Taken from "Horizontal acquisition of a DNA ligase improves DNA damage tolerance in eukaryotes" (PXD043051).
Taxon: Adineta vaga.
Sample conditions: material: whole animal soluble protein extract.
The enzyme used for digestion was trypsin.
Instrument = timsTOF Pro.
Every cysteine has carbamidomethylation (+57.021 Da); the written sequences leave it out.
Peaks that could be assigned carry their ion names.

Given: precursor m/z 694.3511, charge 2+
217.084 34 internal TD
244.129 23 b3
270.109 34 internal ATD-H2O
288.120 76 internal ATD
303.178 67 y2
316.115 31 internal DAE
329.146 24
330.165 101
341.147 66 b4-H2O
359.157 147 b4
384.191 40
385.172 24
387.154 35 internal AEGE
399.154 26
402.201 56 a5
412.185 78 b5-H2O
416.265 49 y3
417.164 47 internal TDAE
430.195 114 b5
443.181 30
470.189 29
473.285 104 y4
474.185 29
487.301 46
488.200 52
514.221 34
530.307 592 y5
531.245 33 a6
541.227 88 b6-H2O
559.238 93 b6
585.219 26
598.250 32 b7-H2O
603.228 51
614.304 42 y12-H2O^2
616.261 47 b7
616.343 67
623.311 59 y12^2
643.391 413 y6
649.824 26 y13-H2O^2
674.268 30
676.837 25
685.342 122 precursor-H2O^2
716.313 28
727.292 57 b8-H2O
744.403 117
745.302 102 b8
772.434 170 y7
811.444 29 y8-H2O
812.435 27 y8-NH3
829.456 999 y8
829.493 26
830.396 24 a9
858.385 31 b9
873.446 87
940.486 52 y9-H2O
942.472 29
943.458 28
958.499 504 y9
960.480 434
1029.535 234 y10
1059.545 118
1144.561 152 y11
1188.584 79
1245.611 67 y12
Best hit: AATDAEGEIGGLQR
Est. probability: 99%
Precursor error: +9.9 ppm; Intensity explained: 76%; Bonds covered: 11 of 13; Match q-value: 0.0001; Source protein: Tropomyosin (EDS130_LOCUS26412, A0A814XVR1); Stretches of unproven order: Q13-R14
Another precursor seems to contribute: SLEVSEQEAIQR/2 at m/z 694.86, with 330.17: b3, 487.30: y4, 616.34: y5, 744.40: y6, 873.45: y7, 960.48: y8, 1059.55: y9, 1188.58: y10